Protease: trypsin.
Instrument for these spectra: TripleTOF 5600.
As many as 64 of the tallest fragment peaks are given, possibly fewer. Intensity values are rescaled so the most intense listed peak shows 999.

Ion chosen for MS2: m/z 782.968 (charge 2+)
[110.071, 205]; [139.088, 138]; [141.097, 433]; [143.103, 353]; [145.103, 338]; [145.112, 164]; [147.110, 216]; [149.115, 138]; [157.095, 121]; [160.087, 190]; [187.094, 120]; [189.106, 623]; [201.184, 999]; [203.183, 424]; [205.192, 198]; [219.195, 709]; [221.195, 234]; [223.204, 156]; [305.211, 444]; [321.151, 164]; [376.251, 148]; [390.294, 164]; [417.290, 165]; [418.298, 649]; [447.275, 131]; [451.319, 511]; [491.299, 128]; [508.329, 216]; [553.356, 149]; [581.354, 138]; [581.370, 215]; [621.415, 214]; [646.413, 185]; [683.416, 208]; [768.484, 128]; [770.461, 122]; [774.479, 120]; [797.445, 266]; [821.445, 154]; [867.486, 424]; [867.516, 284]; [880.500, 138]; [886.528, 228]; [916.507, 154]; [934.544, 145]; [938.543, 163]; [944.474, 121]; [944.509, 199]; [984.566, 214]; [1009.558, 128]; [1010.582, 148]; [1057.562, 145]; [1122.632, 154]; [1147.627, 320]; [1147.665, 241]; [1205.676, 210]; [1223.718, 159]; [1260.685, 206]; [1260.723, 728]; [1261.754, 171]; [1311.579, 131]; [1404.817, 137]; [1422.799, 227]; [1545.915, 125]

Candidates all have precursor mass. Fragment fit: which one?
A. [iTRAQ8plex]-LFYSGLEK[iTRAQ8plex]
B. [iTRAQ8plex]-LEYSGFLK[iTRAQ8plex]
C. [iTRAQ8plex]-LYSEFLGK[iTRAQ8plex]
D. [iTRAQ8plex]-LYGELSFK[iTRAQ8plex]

Best fit: C
Matches (b and y ions) = 3 for A, 5 for B, 9 for C and 6 for D.

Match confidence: almost certain, 98%
Interpreted peaks:
- 451.319: y1
- 621.415: y3
- 768.484: y4
- 984.566: y6
- 1147.627: y7
- 418.298: b1
- 581.354: b2
- 797.445: b4
- 944.509: b5
- 880.500: y5-NH3
- 553.356: a2
- 916.507: a5
- 305.211: whole tag